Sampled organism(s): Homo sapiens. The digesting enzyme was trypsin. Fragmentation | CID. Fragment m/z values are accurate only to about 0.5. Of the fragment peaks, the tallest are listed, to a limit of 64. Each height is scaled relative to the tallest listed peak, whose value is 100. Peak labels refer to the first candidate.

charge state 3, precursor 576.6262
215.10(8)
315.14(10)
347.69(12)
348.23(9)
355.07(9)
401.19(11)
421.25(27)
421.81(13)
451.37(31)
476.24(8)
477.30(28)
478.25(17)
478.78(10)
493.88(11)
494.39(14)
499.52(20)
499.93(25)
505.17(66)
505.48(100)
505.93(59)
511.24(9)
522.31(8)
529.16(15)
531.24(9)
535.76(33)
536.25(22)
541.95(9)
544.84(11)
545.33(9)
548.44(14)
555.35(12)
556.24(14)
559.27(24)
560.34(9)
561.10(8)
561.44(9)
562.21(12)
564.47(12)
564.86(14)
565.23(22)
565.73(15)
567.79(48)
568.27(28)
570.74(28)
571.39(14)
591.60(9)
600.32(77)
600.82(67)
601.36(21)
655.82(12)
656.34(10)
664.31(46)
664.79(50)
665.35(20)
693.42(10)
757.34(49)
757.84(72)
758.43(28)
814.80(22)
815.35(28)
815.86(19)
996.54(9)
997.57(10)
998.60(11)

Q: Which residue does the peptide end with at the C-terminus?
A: R = arginine.

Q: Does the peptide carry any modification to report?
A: Yes, report a TMTpro tag on K10.

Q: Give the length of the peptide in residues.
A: 11 amino acid residues.

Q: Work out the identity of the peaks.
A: 505.48 (y9+++), 600.32 (y7++), 757.84 (y9++), 664.79 (y8++), 535.76 (y6++), 570.74 (p-H2O+++), 529.16 (b4), 401.19 (b3), 478.78 (y5++), 561.44 (b9++), 511.24 (b4-H2O), 215.10 (b2)

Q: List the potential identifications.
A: VDWQENDFSK[TMTpro]R [very high, 99%]

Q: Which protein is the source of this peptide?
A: Acetyl-CoA carboxylase 1 (ACACA, Q13085), residues 267 to 277.